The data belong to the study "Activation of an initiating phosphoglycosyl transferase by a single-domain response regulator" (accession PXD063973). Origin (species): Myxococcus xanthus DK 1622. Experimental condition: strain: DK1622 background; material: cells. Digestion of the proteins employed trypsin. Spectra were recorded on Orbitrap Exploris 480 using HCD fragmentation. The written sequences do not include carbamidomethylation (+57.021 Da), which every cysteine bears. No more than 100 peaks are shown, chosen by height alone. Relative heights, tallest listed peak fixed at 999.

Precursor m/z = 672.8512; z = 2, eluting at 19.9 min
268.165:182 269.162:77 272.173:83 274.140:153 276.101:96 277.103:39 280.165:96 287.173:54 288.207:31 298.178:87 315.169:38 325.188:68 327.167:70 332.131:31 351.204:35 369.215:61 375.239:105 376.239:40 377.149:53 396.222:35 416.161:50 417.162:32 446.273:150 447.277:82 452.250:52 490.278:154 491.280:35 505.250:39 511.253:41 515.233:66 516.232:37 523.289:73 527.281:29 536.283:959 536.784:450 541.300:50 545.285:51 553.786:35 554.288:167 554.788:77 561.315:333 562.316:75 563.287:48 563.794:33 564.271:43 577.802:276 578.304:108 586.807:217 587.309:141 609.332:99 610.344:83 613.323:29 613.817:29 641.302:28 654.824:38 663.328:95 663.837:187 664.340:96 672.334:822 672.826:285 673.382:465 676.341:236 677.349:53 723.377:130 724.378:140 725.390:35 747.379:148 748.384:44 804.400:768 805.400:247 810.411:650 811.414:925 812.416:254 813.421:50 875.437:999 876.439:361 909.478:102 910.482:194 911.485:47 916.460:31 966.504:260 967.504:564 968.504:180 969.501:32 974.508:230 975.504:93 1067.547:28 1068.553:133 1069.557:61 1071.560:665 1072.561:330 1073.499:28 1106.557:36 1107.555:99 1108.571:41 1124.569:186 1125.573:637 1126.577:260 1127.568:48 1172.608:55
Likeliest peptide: TATPVAGADAPAFR
Confidence: 99%
Modifications: none
Formula: C59H93N17O19
Calculated mass: 1343.6834 Da
Error: +3.3 ppm
Cleavages seen: 9 of 13
Protein: Acetyltransferase, GNAT family (MXAN_4566, Q1D3N9)
Organism: Myxococcus xanthus
Precursor neutral mass: 1343.688 Da
Fragment annotation: 490.278 (y4) | 561.315 (y5) | 676.341 (y6) | 747.379 (y7) | 804.400 (y8) | 875.437 (y9) | 974.508 (y10) | 1071.560 (y11) | 536.283 (y11 2+) | 1172.608 (y12) | 586.807 (y12 2+) | 274.140 (b3) | 541.300 (b6) | 527.281 (y11-H2O 2+) | 577.802 (y12-H2O 2+) | 613.323 (y13-H2O 2+) | 452.250 (b5-H2O) | 523.289 (b6-H2O) | 268.165 (internal PVA) | 280.165 (internal TPV-H2O) | 298.178 (internal TPV) | 325.188 (internal PVAG) | 369.215 (internal ATPV) | 396.222 (internal PVAGA) | 511.253 (internal PVAGAD) | 491.280 (y4 iso1) | 536.784 (y11 2+ iso1) | 562.316 (y5 iso1) | 578.304 (y12-H2O 2+ iso1) | 587.309 (y12 2+ iso1) | 677.349 (y6 iso1) | 748.384 (y7 iso1) | 805.400 (y8 iso1) | 876.439 (y9 iso1) | 975.504 (y10 iso1) | 1072.561 (y11 iso1)
Likely co-fragmented peptide: SMGTGVSNYASLR, 2+, precursor 671.82. Ions: 276.101 (b3) | 377.149 (b4) | 446.273 (y4) | 609.332 (y5) | 723.377 (y6) | 810.411 (y7) | 909.478 (y8) | 966.504 (y9) | 1067.547 (y10) | 1124.569 (y11)